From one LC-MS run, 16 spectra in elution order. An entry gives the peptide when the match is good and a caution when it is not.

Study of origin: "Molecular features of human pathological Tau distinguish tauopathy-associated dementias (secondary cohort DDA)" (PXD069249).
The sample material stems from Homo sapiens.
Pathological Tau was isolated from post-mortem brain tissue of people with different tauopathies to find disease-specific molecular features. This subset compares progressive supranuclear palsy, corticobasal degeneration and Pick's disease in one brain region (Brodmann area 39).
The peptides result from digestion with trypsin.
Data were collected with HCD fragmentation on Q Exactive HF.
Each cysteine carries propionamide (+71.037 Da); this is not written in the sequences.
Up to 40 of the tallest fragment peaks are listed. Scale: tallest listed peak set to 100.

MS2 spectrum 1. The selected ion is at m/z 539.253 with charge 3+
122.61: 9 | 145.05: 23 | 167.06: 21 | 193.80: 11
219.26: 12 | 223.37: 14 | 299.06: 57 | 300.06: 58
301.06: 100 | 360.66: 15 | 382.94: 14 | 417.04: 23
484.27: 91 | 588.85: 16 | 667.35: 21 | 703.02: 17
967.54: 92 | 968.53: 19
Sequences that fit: no peptide assigned

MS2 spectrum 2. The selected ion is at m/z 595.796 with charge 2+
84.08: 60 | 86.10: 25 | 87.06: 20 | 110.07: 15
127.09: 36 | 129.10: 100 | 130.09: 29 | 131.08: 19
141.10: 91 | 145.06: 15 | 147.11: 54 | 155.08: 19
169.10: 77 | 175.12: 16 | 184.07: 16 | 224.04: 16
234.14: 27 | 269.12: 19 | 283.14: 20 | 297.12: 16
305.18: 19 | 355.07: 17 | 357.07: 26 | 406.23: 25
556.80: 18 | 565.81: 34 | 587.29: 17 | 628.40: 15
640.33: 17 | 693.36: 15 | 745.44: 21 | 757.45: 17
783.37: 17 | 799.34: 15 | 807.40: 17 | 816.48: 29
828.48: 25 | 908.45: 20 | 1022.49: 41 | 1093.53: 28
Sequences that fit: {"PANTNCLTASK": "99%"}
PTMs: only the fixed ones
Residues the ladder does not order: C6-L7
Assignments:
84.08: 60 "K-NH3 immonium" | 86.10: 25 "L/I immonium" | 87.06: 20 "N immonium" | 110.07: 15 "?"
127.09: 36 "?" | 129.10: 100 "y1-H2O" | 130.09: 29 "y1-NH3" | 131.08: 19 "?"
141.10: 91 "a2" | 145.06: 15 "?" | 147.11: 54 "y1" | 155.08: 19 "?"
169.10: 77 "b2" | 175.12: 16 "?" | 184.07: 16 "?" | 224.04: 16 "?"
234.14: 27 "y2" | 269.12: 19 "?" | 283.14: 20 "b3" | 297.12: 16 "?"
305.18: 19 "y3" | 355.07: 17 "?" | 357.07: 26 "?" | 406.23: 25 "y4"
556.80: 18 "?" | 565.81: 34 "?" | 587.29: 17 "?" | 628.40: 15 "?"
640.33: 17 "?" | 693.36: 15 "y6" | 745.44: 21 "?" | 757.45: 17 "?"
783.37: 17 "?" | 799.34: 15 "?" | 807.40: 17 "y7" | 816.48: 29 "?"
828.48: 25 "?" | 908.45: 20 "y8" | 1022.49: 41 "y9" | 1093.53: 28 "y10"

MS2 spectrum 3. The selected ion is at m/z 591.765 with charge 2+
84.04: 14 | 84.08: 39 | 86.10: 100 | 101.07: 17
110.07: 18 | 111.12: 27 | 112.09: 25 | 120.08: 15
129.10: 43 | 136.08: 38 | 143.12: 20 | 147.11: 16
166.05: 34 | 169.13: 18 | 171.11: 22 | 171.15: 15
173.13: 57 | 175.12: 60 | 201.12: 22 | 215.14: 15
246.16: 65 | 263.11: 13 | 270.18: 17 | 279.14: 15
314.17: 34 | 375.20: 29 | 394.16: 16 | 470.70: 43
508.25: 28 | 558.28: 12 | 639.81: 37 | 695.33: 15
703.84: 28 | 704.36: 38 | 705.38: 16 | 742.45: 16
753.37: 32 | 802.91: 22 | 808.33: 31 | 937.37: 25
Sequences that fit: {"IEEELGDEAR, carrying a sodium ion in place of a proton (+21.982 Da) at an undetermined site": "90%"}
Assignments:
84.04: 14 "E-H2O immonium" | 84.08: 39 "?" | 86.10: 100 "L/I immonium" | 101.07: 17 "?"
110.07: 18 "?" | 111.12: 27 "?" | 112.09: 25 "R-NH3 immonium" | 120.08: 15 "?"
129.10: 43 "?" | 136.08: 38 "?" | 143.12: 20 "?" | 147.11: 16 "?"
166.05: 34 "?" | 169.13: 18 "?" | 171.11: 22 "?" | 171.15: 15 "?"
173.13: 57 "?" | 175.12: 60 "y1" | 201.12: 22 "?" | 215.14: 15 "a2"
246.16: 65 "y2" | 263.11: 13 "?" | 270.18: 17 "?" | 279.14: 15 "?"
314.17: 34 "?" | 375.20: 29 "y3" | 394.16: 16 "b3" | 470.70: 43 "y8++"
508.25: 28 "?" | 558.28: 12 "?" | 639.81: 37 "?" | 695.33: 15 "?"
703.84: 28 "?" | 704.36: 38 "?" | 705.38: 16 "?" | 742.45: 16 "?"
753.37: 32 "?" | 802.91: 22 "?" | 808.33: 31 "b7" | 937.37: 25 "b8"

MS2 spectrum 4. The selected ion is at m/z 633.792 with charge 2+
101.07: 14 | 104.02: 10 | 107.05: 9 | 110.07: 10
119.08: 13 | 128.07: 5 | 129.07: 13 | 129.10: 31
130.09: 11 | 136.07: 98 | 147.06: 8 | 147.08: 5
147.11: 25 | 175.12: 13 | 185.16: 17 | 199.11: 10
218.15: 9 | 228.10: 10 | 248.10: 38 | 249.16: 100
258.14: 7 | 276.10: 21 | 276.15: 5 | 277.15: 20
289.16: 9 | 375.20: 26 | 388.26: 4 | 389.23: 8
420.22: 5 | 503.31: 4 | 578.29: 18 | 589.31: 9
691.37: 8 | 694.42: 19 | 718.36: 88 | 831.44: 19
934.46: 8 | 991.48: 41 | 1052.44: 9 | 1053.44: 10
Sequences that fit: {"TCGGADIGTAMAK": "99%"}
PTMs: only the fixed ones
Residues the ladder does not order: T1-C2, G4-D6, G8-T9, A10-M11
Assignments:
101.07: 14 "?" | 104.02: 10 "?" | 107.05: 9 "?" | 110.07: 10 "?"
119.08: 13 "?" | 128.07: 5 "?" | 129.07: 13 "?" | 129.10: 31 "y1-H2O"
130.09: 11 "y1-NH3" | 136.07: 98 "?" | 147.06: 8 "?" | 147.08: 5 "?"
147.11: 25 "y1" | 175.12: 13 "?" | 185.16: 17 "?" | 199.11: 10 "?"
218.15: 9 "y2" | 228.10: 10 "?" | 248.10: 38 "a2" | 249.16: 100 "?"
258.14: 7 "?" | 276.10: 21 "b2" | 276.15: 5 "?" | 277.15: 20 "?"
289.16: 9 "?" | 375.20: 26 "?" | 388.26: 4 "?" | 389.23: 8 "?"
420.22: 5 "y4" | 503.31: 4 "?" | 578.29: 18 "y6" | 589.31: 9 "?"
691.37: 8 "y7" | 694.42: 19 "?" | 718.36: 88 "?" | 831.44: 19 "?"
934.46: 8 "y10" | 991.48: 41 "y11" | 1052.44: 9 "?" | 1053.44: 10 "?"

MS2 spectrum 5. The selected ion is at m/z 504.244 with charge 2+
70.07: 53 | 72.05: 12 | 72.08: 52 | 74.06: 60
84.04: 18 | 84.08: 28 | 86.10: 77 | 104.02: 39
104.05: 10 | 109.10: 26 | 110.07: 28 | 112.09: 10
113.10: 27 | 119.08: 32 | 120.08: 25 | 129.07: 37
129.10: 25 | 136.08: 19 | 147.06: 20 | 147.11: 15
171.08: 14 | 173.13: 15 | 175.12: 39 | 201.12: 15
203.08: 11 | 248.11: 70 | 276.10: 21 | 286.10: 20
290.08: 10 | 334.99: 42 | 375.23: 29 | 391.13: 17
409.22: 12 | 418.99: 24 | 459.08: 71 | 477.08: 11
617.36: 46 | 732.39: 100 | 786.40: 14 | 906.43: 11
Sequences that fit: {"TCDLESLR": "98%"}
PTMs: only the fixed ones
Residues the ladder does not order: L4-E5, S6-L7
Assignments:
70.07: 53 "?" | 72.05: 12 "?" | 72.08: 52 "?" | 74.06: 60 "a1"
84.04: 18 "E-H2O immonium" | 84.08: 28 "?" | 86.10: 77 "L/I immonium" | 104.02: 39 "?"
104.05: 10 "?" | 109.10: 26 "?" | 110.07: 28 "?" | 112.09: 10 "R-NH3 immonium"
113.10: 27 "?" | 119.08: 32 "?" | 120.08: 25 "?" | 129.07: 37 "?"
129.10: 25 "?" | 136.08: 19 "?" | 147.06: 20 "?" | 147.11: 15 "?"
171.08: 14 "?" | 173.13: 15 "?" | 175.12: 39 "y1" | 201.12: 15 "?"
203.08: 11 "?" | 248.11: 70 "a2" | 276.10: 21 "b2" | 286.10: 20 "?"
290.08: 10 "?" | 334.99: 42 "?" | 375.23: 29 "y3" | 391.13: 17 "b3"
409.22: 12 "?" | 418.99: 24 "?" | 459.08: 71 "?" | 477.08: 11 "?"
617.36: 46 "y5" | 732.39: 100 "y6" | 786.40: 14 "?" | 906.43: 11 "y7"

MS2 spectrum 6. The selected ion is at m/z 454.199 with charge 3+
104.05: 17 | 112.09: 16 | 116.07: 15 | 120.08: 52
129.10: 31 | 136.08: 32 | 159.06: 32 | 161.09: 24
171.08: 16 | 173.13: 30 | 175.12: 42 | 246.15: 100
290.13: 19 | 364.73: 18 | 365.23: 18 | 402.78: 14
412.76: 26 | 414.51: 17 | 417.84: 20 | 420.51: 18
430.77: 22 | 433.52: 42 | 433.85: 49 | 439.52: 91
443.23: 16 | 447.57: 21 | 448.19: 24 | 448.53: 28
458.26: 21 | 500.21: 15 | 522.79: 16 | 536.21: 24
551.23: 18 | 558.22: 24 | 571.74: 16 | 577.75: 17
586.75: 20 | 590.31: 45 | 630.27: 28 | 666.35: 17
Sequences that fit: {"TSASIGSLCADAR plus a calcium ion in place of two protons (+37.947 Da), site not determined": "40%", "other": "60%"}
Assignments:
104.05: 17 "?" | 112.09: 16 "R-NH3 immonium" | 116.07: 15 "?" | 120.08: 52 "?"
129.10: 31 "?" | 136.08: 32 "?" | 159.06: 32 "?" | 161.09: 24 "a2"
171.08: 16 "b2-H2O" | 173.13: 30 "?" | 175.12: 42 "y1" | 246.15: 100 "y2"
290.13: 19 "?" | 364.73: 18 "?" | 365.23: 18 "?" | 402.78: 14 "?"
412.76: 26 "?" | 414.51: 17 "?" | 417.84: 20 "?" | 420.51: 18 "y12+++"
430.77: 22 "?" | 433.52: 42 "?" | 433.85: 49 "?" | 439.52: 91 "?"
443.23: 16 "?" | 447.57: 21 "?" | 448.19: 24 "prec-H2O+++" | 448.53: 28 "prec-NH3+++"
458.26: 21 "?" | 500.21: 15 "?" | 522.79: 16 "?" | 536.21: 24 "?"
551.23: 18 "y10++" | 558.22: 24 "?" | 571.74: 16 "?" | 577.75: 17 "y11-H2O++"
586.75: 20 "y11++" | 590.31: 45 "?" | 630.27: 28 "y12++" | 666.35: 17 "?"

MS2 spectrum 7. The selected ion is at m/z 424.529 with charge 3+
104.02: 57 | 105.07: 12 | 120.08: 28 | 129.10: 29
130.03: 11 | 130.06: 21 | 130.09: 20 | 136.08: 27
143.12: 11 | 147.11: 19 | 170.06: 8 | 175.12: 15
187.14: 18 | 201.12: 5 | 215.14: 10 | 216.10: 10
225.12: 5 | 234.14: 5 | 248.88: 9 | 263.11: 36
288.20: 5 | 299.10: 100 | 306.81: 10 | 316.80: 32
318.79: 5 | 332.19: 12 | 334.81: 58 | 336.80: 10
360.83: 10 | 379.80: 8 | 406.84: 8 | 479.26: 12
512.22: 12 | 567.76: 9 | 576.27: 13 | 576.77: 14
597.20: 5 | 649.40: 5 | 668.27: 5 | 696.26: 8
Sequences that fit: {"CAVVDVPFGGAK and a calcium ion in place of two protons (+37.947 Da), position not fixed by the fragments": "40%", "other": "60%"}
Assignments:
104.02: 57 "?" | 105.07: 12 "?" | 120.08: 28 "F immonium" | 129.10: 29 "y1-H2O"
130.03: 11 "?" | 130.06: 21 "?" | 130.09: 20 "y1-NH3" | 136.08: 27 "?"
143.12: 11 "?" | 147.11: 19 "y1" | 170.06: 8 "?" | 175.12: 15 "?"
187.14: 18 "?" | 201.12: 5 "y2-NH3" | 215.14: 10 "?" | 216.10: 10 "?"
225.12: 5 "?" | 234.14: 5 "?" | 248.88: 9 "?" | 263.11: 36 "?"
288.20: 5 "?" | 299.10: 100 "?" | 306.81: 10 "?" | 316.80: 32 "?"
318.79: 5 "?" | 332.19: 12 "y4" | 334.81: 58 "?" | 336.80: 10 "?"
360.83: 10 "?" | 379.80: 8 "?" | 406.84: 8 "?" | 479.26: 12 "y5"
512.22: 12 "?" | 567.76: 9 "?" | 576.27: 13 "?" | 576.77: 14 "?"
597.20: 5 "b5" | 649.40: 5 "?" | 668.27: 5 "a6" | 696.26: 8 "b6"

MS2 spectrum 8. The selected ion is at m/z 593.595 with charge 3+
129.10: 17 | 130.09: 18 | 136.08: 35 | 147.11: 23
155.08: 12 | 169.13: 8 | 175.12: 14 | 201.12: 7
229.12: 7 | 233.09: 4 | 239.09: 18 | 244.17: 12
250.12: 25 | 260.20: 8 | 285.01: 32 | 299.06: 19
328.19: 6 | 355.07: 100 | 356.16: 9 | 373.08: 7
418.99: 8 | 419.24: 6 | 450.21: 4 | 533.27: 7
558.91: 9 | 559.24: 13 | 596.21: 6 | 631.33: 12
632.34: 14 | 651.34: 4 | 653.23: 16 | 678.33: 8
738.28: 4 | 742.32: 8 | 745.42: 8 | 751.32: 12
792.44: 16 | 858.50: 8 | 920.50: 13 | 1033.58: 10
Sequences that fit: {"NYTDEAIETDDLTIK with a calcium ion in place of two protons (+37.947 Da) (unlocalised)": "40%", "other": "60%"}
Assignments:
129.10: 17 "y1-H2O" | 130.09: 18 "y1-NH3" | 136.08: 35 "Y immonium" | 147.11: 23 "y1"
155.08: 12 "?" | 169.13: 8 "?" | 175.12: 14 "?" | 201.12: 7 "?"
229.12: 7 "?" | 233.09: 4 "?" | 239.09: 18 "?" | 244.17: 12 "?"
250.12: 25 "a2" | 260.20: 8 "y2" | 285.01: 32 "?" | 299.06: 19 "?"
328.19: 6 "?" | 355.07: 100 "?" | 356.16: 9 "?" | 373.08: 7 "?"
418.99: 8 "?" | 419.24: 6 "?" | 450.21: 4 "?" | 533.27: 7 "?"
558.91: 9 "?" | 559.24: 13 "?" | 596.21: 6 "?" | 631.33: 12 "?"
632.34: 14 "?" | 651.34: 4 "?" | 653.23: 16 "?" | 678.33: 8 "?"
738.28: 4 "?" | 742.32: 8 "y6" | 745.42: 8 "?" | 751.32: 12 "y13++"
792.44: 16 "?" | 858.50: 8 "?" | 920.50: 13 "?" | 1033.58: 10 "?"

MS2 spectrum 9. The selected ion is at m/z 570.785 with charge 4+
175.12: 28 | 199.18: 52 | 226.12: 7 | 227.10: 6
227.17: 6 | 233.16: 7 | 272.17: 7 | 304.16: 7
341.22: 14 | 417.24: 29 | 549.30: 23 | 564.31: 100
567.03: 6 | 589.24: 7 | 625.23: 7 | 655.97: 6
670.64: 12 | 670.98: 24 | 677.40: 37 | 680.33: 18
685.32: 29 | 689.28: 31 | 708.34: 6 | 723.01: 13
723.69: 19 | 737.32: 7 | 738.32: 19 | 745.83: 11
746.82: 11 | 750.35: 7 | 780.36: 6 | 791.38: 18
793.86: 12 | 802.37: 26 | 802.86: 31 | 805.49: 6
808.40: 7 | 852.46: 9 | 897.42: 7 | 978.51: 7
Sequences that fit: {"IIAEGANGPTTPEADKIFLER + a calcium ion in place of two protons (+37.947 Da) (site open)": "40%", "other": "60%"}
Assignments:
175.12: 28 "y1" | 199.18: 52 "a2" | 226.12: 7 "?" | 227.10: 6 "int(PE)"
227.17: 6 "b2" | 233.16: 7 "?" | 272.17: 7 "?" | 304.16: 7 "y2"
341.22: 14 "?" | 417.24: 29 "y3" | 549.30: 23 "?" | 564.31: 100 "y4"
567.03: 6 "?" | 589.24: 7 "?" | 625.23: 7 "?" | 655.97: 6 "?"
670.64: 12 "?" | 670.98: 24 "?" | 677.40: 37 "y5" | 680.33: 18 "?"
685.32: 29 "y19+++" | 689.28: 31 "?" | 708.34: 6 "?" | 723.01: 13 "y20+++"
723.69: 19 "?" | 737.32: 7 "?" | 738.32: 19 "?" | 745.83: 11 "?"
746.82: 11 "?" | 750.35: 7 "?" | 780.36: 6 "?" | 791.38: 18 "?"
793.86: 12 "b16-NH3++" | 802.37: 26 "b16++" | 802.86: 31 "b16++ M+1" | 805.49: 6 "y6"
808.40: 7 "?" | 852.46: 9 "?" | 897.42: 7 "?" | 978.51: 7 "?"

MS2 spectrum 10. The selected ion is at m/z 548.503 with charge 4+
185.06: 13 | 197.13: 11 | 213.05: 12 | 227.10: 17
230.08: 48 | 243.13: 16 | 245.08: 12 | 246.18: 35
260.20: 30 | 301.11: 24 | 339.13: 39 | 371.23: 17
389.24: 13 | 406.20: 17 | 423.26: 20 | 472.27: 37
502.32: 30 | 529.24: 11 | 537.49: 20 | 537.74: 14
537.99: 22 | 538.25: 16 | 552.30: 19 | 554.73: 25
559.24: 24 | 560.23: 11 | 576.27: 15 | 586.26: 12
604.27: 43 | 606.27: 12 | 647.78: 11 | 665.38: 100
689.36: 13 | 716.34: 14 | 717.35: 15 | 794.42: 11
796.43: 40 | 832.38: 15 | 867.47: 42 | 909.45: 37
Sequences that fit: {"TPEVTCVVVDVSHEDPEVK with a calcium ion in place of two protons (+37.947 Da) (unlocalised)": "35%", "other": "65%"}
Assignments:
185.06: 13 "?" | 197.13: 11 "?" | 213.05: 12 "?" | 227.10: 17 "?"
230.08: 48 "?" | 243.13: 16 "?" | 245.08: 12 "?" | 246.18: 35 "y2"
260.20: 30 "?" | 301.11: 24 "?" | 339.13: 39 "?" | 371.23: 17 "?"
389.24: 13 "?" | 406.20: 17 "?" | 423.26: 20 "?" | 472.27: 37 "y4"
502.32: 30 "?" | 529.24: 11 "?" | 537.49: 20 "?" | 537.74: 14 "?"
537.99: 22 "?" | 538.25: 16 "?" | 552.30: 19 "?" | 554.73: 25 "?"
559.24: 24 "?" | 560.23: 11 "?" | 576.27: 15 "?" | 586.26: 12 "?"
604.27: 43 "?" | 606.27: 12 "?" | 647.78: 11 "?" | 665.38: 100 "?"
689.36: 13 "?" | 716.34: 14 "y6" | 717.35: 15 "?" | 794.42: 11 "?"
796.43: 40 "?" | 832.38: 15 "y14++" | 867.47: 42 "?" | 909.45: 37 "?"

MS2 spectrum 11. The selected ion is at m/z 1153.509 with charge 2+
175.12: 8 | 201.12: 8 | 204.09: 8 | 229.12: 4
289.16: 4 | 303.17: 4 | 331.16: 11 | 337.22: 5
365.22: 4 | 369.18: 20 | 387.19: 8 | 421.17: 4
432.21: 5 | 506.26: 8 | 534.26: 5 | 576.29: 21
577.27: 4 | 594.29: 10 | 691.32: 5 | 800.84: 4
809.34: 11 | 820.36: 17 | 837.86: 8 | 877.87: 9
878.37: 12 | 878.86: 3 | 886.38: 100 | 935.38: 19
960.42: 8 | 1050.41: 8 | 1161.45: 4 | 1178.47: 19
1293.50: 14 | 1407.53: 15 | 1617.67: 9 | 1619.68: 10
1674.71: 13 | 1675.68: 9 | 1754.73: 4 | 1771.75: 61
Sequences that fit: {"DLTGFPGPLNDQDN(deam)EDCINR selected as M+1": "90%"}
PTMs: deamidation on N14
Residues the ladder does not order: D1-L2, T3-G4, P8-L9, C17-I18
Assignments:
175.12: 8 "y1" | 201.12: 8 "a2" | 204.09: 8 "?" | 229.12: 4 "b2"
289.16: 4 "y2" | 303.17: 4 "?" | 331.16: 11 "?" | 337.22: 5 "?"
365.22: 4 "int(PGPL)" | 369.18: 20 "b4-H2O" | 387.19: 8 "b4" | 421.17: 4 "?"
432.21: 5 "?" | 506.26: 8 "a5" | 534.26: 5 "b5" | 576.29: 21 "y4"
577.27: 4 "?" | 594.29: 10 "int(PGPLND)" | 691.32: 5 "y5" | 800.84: 4 "y13-NH3++"
809.34: 11 "y13++" | 820.36: 17 "y6" | 837.86: 8 "y14++" | 877.87: 9 "y15-NH3++"
878.37: 12 "y15-NH3++ M+1" | 878.86: 3 "?" | 886.38: 100 "y15++" | 935.38: 19 "y7"
960.42: 8 "?" | 1050.41: 8 "y8" | 1161.45: 4 "y9-NH3" | 1178.47: 19 "y9"
1293.50: 14 "y10" | 1407.53: 15 "y11" | 1617.67: 9 "y13" | 1619.68: 10 "?"
1674.71: 13 "y14" | 1675.68: 9 "?" | 1754.73: 4 "y15-NH3" | 1771.75: 61 "y15"

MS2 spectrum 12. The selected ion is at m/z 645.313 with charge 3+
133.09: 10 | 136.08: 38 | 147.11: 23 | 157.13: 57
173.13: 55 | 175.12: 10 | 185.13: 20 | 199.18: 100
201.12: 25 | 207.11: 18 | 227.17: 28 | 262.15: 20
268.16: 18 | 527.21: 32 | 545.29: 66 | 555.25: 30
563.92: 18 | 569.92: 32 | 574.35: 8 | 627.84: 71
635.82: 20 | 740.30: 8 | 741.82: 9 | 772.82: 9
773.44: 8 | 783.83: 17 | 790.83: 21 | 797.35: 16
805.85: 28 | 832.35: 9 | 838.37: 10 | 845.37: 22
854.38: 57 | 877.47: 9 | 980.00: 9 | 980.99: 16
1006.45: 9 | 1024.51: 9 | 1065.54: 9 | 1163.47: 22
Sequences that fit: {"IIPGADADVVVWDPEATK plus a calcium ion in place of two protons (+37.947 Da), site not determined": "40%", "other": "60%"}
Assignments:
133.09: 10 "?" | 136.08: 38 "?" | 147.11: 23 "y1" | 157.13: 57 "?"
173.13: 55 "?" | 175.12: 10 "?" | 185.13: 20 "?" | 199.18: 100 "a2"
201.12: 25 "?" | 207.11: 18 "?" | 227.17: 28 "b2" | 262.15: 20 "?"
268.16: 18 "int(IPG)" | 527.21: 32 "?" | 545.29: 66 "y5" | 555.25: 30 "?"
563.92: 18 "?" | 569.92: 32 "y16+++" | 574.35: 8 "?" | 627.84: 71 "?"
635.82: 20 "?" | 740.30: 8 "?" | 741.82: 9 "y13++" | 772.82: 9 "?"
773.44: 8 "?" | 783.83: 17 "?" | 790.83: 21 "?" | 797.35: 16 "y15-NH3++"
805.85: 28 "y15++" | 832.35: 9 "?" | 838.37: 10 "?" | 845.37: 22 "y16-H2O++"
854.38: 57 "y16++" | 877.47: 9 "?" | 980.00: 9 "?" | 980.99: 16 "?"
1006.45: 9 "?" | 1024.51: 9 "?" | 1065.54: 9 "?" | 1163.47: 22 "?"

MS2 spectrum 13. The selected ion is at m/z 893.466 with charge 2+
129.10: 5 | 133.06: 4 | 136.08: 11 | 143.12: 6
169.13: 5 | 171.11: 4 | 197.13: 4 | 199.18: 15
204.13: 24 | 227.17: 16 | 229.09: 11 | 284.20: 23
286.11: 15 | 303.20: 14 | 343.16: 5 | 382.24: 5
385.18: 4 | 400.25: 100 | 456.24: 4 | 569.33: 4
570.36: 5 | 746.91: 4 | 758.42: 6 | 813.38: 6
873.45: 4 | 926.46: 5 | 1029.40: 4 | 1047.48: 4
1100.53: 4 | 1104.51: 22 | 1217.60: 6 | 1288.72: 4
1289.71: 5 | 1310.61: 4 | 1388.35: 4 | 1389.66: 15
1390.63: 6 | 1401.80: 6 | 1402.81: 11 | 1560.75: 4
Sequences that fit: {"ILGLGDLGCN(deam)GMGIPVGK": "99%"}
PTMs: deamidation on N10
Residues the ladder does not order: L4-D6, G8-C9, G11-M12, G13-I14, G17-K18
Assignments:
129.10: 5 "y1-H2O" | 133.06: 4 "?" | 136.08: 11 "?" | 143.12: 6 "int(LG-CO)"
169.13: 5 "int(PV-CO)" | 171.11: 4 "int(LG)" | 197.13: 4 "int(PV)" | 199.18: 15 "a2"
204.13: 24 "y2" | 227.17: 16 "b2" | 229.09: 11 "?" | 284.20: 23 "b3"
286.11: 15 "?" | 303.20: 14 "y3" | 343.16: 5 "int(GLGD)" | 382.24: 5 "y4-H2O"
385.18: 4 "?" | 400.25: 100 "y4" | 456.24: 4 "?" | 569.33: 4 "b6"
570.36: 5 "y6" | 746.91: 4 "?" | 758.42: 6 "y8" | 813.38: 6 "?"
873.45: 4 "y9" | 926.46: 5 "?" | 1029.40: 4 "?" | 1047.48: 4 "?"
1100.53: 4 "?" | 1104.51: 22 "y11" | 1217.60: 6 "y12" | 1288.72: 4 "?"
1289.71: 5 "?" | 1310.61: 4 "?" | 1388.35: 4 "?" | 1389.66: 15 "?"
1390.63: 6 "?" | 1401.80: 6 "?" | 1402.81: 11 "?" | 1560.75: 4 "?"

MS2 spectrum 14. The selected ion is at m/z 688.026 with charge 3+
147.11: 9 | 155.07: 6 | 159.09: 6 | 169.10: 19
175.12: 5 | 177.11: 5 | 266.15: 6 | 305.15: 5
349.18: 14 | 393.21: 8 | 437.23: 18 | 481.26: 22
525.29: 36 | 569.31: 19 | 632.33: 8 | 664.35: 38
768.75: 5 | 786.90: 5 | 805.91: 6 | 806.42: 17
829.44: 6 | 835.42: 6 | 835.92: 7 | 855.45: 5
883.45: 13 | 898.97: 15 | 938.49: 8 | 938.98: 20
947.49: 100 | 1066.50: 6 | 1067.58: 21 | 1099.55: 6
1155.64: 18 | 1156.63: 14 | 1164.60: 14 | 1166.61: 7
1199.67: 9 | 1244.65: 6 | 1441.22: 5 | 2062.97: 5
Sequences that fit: no confident match

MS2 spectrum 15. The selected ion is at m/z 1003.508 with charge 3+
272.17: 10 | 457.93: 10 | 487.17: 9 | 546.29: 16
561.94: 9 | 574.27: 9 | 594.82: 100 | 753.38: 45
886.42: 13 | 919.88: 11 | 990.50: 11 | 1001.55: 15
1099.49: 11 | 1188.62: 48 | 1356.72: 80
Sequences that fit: {"PSLDFPASAFGFSSLQPAPPQLPSPAEPR": "35%", "other": "65%"}
Assignments:
272.17: 10 "y2" | 457.93: 10 "?" | 487.17: 9 "?" | 546.29: 16 "y10++"
561.94: 9 "?" | 574.27: 9 "?" | 594.82: 100 "y11++" | 753.38: 45 "y7"
886.42: 13 "b9" | 919.88: 11 "?" | 990.50: 11 "?" | 1001.55: 15 "?"
1099.49: 11 "?" | 1188.62: 48 "y11" | 1356.72: 80 "y13"

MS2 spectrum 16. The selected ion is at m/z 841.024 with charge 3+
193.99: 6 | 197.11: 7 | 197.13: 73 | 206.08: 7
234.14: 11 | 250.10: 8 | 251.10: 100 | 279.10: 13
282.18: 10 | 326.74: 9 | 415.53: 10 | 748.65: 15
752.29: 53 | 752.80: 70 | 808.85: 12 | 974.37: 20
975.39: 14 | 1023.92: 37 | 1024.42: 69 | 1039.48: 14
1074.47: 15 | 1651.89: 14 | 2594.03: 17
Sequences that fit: {"DYPVVSIEDPFDQDDWAAWSK and a calcium ion in place of two protons (+37.947 Da), position not fixed by the fragments": "40%", "other": "60%"}
Assignments:
193.99: 6 "?" | 197.11: 7 "?" | 197.13: 73 "?" | 206.08: 7 "?"
234.14: 11 "y2" | 250.10: 8 "?" | 251.10: 100 "a2" | 279.10: 13 "b2"
282.18: 10 "?" | 326.74: 9 "?" | 415.53: 10 "?" | 748.65: 15 "?"
752.29: 53 "y12++" | 752.80: 70 "y12++ M+1" | 808.85: 12 "?" | 974.37: 20 "y16++"
975.39: 14 "?" | 1023.92: 37 "?" | 1024.42: 69 "?" | 1039.48: 14 "?"
1074.47: 15 "?" | 1651.89: 14 "?" | 2594.03: 17 "?"